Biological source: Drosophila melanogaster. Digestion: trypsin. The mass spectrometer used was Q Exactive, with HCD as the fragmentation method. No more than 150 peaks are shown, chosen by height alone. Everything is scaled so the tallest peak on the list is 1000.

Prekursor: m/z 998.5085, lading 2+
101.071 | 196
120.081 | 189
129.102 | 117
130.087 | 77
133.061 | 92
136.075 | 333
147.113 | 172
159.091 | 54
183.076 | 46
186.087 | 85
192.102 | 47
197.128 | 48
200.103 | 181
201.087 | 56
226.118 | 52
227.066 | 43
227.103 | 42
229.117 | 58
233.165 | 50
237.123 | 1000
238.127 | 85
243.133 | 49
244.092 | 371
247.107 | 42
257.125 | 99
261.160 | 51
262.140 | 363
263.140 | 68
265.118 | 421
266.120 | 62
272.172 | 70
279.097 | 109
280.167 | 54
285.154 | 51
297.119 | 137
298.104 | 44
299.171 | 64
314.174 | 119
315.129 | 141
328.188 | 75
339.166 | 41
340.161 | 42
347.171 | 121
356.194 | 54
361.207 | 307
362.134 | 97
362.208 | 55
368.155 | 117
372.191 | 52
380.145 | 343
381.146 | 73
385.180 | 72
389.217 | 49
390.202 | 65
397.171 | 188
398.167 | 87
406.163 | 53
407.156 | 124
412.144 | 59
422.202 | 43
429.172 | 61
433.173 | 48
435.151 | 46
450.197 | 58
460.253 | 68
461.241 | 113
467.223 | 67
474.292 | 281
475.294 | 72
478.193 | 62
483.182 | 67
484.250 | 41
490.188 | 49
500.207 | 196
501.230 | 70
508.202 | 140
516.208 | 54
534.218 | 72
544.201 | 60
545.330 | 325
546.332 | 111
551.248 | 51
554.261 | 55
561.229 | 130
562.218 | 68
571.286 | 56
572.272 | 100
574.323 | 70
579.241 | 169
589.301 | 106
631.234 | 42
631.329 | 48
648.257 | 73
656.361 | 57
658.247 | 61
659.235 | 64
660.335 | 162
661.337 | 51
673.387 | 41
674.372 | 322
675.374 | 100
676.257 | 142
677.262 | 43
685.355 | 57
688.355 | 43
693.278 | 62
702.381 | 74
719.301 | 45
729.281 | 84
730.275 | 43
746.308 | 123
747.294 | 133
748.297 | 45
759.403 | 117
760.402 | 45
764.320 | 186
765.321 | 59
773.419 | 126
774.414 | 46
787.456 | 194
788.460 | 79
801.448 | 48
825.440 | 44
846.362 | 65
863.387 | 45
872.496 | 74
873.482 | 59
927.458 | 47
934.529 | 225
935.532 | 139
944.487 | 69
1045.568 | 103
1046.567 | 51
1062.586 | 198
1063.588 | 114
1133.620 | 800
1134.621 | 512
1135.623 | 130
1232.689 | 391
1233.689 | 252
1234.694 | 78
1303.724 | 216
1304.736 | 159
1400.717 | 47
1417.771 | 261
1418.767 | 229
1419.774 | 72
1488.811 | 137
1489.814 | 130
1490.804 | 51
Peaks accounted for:
101.071	Q immonium
120.081	F immonium
129.102	y1-H2O
130.087	y1-NH3
136.075	Y immonium
147.113	y1
183.076	EA-H2O internal
186.087	AN internal
200.103	QA internal
201.087	EA internal
233.165	FI-CO internal
237.123	a2
238.127	a2 isotope
243.133	IE internal
244.092	DQ internal
247.107	b2-H2O
257.125	ANA internal
261.160	FI internal
262.140	y2
263.140	y2 isotope
265.118	b2
266.120	b2 isotope
279.097	YD internal
285.154	NAV internal
299.171	VAQ internal
314.174	IEA internal
315.129	DQA internal
328.188	LVD internal
347.171	AQF internal
356.194	ANAV internal
361.207	y3
362.134	b3-H2O
362.208	y3 isotope
372.191	FIE-H2O internal
380.145	b3
381.146	b3 isotope
385.180	QANA internal
389.217	QFI internal
390.202	FIE internal
407.156	YDQ internal
429.172	DQAN internal
460.253	AQFI internal
461.241	FIEA internal
474.292	y4
475.294	y4 isotope
478.193	YDQA internal
490.188	b4-H2O
508.202	b4
545.330	y5
546.332	y5 isotope
551.248	a5
561.229	b5-H2O
562.218	b5-NH3
579.241	b5
656.361	y6-H2O
674.372	y6
675.374	y6 isotope
676.257	b6-NH3
677.262	b6-NH3 isotope
693.278	b6
746.308	b7-H2O
747.294	b7-NH3
748.297	b7-NH3 isotope
764.320	b7
765.321	b7 isotope
787.456	y7
788.460	y7 isotope
846.362	b8-NH3
863.387	b8
934.529	y8
935.532	y8 isotope
1062.586	y9
1063.588	y9 isotope
1133.620	y10
1134.621	y10 isotope
1135.623	y10 2nd isotope
1232.689	y11
1233.689	y11 isotope
1234.694	y11 2nd isotope
1303.724	y12
1304.736	y12 isotope
1417.771	y13
1418.767	y13 isotope
1419.774	y13 2nd isotope
1488.811	y14
1489.814	y14 isotope
Putative peptide: TYDQANAVAQFIEALVDK [secure]
Mods: none | Molecular formula: C89H138N22O30 | Precursor mass error: +3.8 ppm | Cleavages seen: 16 of 17 | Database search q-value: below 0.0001 | Protein: RNA cytidine acetyltransferase (l(1)G0020, Q9W3C1) | Residues: 252-269 | Protein's organism: Drosophila melanogaster | Measured neutral mass: 1995.002 Da | Order not fixed by the main ion series: T1-Y2